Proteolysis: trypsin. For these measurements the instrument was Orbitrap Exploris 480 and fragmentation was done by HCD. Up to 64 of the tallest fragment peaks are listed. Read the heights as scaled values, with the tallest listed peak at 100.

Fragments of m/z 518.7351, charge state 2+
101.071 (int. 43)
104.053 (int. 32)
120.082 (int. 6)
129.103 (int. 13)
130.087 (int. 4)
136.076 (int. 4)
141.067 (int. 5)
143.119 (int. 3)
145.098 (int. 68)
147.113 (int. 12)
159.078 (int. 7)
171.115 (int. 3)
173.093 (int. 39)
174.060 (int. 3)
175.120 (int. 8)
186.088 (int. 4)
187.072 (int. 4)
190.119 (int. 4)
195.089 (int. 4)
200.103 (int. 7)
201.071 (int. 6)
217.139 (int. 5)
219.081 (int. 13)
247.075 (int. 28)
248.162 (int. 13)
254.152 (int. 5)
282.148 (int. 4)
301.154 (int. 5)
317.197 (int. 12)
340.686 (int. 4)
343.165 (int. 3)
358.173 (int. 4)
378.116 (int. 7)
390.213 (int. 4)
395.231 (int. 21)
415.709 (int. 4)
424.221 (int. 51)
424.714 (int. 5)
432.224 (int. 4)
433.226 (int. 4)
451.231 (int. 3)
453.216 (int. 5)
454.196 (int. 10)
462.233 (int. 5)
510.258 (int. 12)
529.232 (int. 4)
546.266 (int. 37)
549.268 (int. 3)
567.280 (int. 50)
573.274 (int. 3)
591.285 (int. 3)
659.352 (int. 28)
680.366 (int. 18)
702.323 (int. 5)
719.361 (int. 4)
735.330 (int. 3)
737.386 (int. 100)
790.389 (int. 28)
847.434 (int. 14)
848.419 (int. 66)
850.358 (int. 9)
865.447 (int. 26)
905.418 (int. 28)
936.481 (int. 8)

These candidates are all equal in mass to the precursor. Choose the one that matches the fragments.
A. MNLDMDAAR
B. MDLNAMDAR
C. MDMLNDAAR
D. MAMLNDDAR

MDMLNDAAR (C). b and y ions matched in the spectrum: 5 for A, 5 for B, 10 for C and 3 for D.

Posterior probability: 99%
Annotation: 104.05 = imm(M); 175.12 = y1; 219.08 = a2; 247.08 = b2; 317.20 = y3; 343.17 = internal LND; 378.12 = b3; 432.22 = y4; 453.22 = y8++; 529.23 = y5-NH3; 546.27 = y5; 659.35 = y6; 790.39 = y7; 905.42 = y8
Further peaks fit a co-eluting peptide: TAQGLGDFTK (2+), giving 147.11 = y1; 173.09 = b2; 248.16 = y2; 301.15 = b3; 358.17 = b4; 395.23 = y3; 510.26 = y4; 567.28 = y5; 680.37 = y6; 737.39 = y7; 865.45 = y8; 936.48 = y9